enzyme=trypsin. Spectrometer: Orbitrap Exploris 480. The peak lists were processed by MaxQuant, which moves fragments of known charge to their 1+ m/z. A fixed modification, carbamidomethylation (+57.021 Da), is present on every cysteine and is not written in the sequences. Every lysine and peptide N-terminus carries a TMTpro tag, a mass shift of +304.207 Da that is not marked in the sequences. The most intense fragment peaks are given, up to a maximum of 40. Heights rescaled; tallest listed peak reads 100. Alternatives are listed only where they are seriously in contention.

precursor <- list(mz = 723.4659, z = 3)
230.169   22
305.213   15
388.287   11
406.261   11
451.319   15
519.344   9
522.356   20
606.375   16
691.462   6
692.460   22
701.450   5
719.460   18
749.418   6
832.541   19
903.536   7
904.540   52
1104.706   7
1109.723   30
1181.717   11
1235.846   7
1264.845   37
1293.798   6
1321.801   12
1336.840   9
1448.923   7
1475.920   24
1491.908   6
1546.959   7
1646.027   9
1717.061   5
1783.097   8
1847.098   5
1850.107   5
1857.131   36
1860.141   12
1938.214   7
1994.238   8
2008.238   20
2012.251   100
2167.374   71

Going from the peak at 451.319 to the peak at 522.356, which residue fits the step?
Gap of 71.037 observed, consistent with residue mass 71.037 for alanine (A).

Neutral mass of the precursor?
M = (m/z − 1.00728) × 3 = 2167.376 Da.

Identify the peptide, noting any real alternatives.
1. TLSIIKPDAVAK (very strong)

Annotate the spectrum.
cleaved tag	305.213
b1	406.261
y1	451.319
b2	519.344
y2	522.356
b3	606.375
a4	691.462
y4	692.460
b4-H2O	701.450
b4	719.460
b5	832.541
y6	904.540
b6	1264.845
y7	1336.840

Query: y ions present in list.
y1, y2, y4, y6 and y7.

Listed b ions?
b1, b2, b3, b4, b5 and b6.

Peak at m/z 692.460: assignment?
That's y4 at m/z 692.460, in other words the last 4 residues (AVAK), charge 1+.